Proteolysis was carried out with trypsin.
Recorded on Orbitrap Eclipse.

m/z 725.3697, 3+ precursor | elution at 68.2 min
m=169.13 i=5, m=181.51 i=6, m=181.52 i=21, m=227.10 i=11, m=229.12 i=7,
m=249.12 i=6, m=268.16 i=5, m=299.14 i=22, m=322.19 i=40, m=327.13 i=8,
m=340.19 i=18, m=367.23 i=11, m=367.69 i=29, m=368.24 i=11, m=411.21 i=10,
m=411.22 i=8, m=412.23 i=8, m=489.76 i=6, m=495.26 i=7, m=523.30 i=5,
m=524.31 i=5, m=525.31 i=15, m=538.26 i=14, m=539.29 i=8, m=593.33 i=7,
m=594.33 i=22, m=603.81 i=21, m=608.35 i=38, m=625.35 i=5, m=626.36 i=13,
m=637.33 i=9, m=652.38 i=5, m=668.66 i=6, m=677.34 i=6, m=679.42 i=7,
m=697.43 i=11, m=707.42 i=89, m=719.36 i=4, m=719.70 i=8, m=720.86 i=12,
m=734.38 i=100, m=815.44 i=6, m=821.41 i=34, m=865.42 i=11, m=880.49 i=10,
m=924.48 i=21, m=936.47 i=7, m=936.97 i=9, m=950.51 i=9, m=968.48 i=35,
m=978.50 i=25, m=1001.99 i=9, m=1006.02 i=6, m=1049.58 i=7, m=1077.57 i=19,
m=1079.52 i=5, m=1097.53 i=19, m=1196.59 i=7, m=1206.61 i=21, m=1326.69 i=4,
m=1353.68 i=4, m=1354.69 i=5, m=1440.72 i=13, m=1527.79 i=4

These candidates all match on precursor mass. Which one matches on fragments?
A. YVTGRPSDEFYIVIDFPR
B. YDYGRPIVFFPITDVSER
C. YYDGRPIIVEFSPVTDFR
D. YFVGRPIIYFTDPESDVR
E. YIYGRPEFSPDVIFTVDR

The answer is C. Count of matched b and y ions: 1 for A, 2 for B, 24 for C, 1 for D and 2 for E.

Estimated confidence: 99%
Fragment matches:
734.38	y6
322.19	y2
968.48	y8
821.41	y7
367.69	y6++
978.50	b8
299.14	a2
924.48	y16++
1206.61	b10
603.81	b10++
1097.53	y9
1077.57	b9
538.26	y4
1440.72	b12
720.86	b12++
865.42	b7
411.21	y7++
950.51	a8
637.33	y5
327.13	b2
539.29	b9++
719.70	parent-NH3+++
229.12	int VE
1049.58	a9
1196.59	y10
1006.02	y17++
489.76	b8++
677.34	b11++
1079.52	y9-H2O
1354.69	b11 iso1
1353.68	b11
719.36	parent-H2O+++